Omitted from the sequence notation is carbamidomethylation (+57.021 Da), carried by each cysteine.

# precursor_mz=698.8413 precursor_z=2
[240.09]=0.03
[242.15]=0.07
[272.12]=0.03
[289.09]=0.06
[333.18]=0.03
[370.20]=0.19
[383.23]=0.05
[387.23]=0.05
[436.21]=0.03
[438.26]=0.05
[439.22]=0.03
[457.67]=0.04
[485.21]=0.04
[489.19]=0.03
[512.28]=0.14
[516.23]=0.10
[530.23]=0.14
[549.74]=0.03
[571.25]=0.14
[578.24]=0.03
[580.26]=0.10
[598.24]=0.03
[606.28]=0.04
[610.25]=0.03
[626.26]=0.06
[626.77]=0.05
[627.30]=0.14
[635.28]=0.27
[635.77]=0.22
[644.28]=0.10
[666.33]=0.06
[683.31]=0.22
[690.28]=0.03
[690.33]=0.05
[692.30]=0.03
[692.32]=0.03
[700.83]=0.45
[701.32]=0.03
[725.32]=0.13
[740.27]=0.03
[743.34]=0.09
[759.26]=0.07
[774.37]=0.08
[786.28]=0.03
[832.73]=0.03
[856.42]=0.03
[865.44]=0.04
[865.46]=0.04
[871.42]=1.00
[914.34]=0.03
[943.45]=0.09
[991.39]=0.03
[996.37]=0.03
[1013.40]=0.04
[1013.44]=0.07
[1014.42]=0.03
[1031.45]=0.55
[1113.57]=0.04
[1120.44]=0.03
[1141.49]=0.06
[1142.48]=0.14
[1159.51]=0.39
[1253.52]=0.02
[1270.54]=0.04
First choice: GPEGLSIHDGTWK
Chance of being right: 80%
Close rivals: something else [20%]
Annotation: [(943.45, "y8"), (743.34, "y6"), (1113.57, "y10"), (606.28, "y5"), (436.21, "b5-H2O"), (856.42, "y7")]

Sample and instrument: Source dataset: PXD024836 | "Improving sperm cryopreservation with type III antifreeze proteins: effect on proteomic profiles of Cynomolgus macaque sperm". Sample details: organism: Macaca fascicularis; material: sperm. enzyme=trypsin. Source instrument: timsTOF Pro.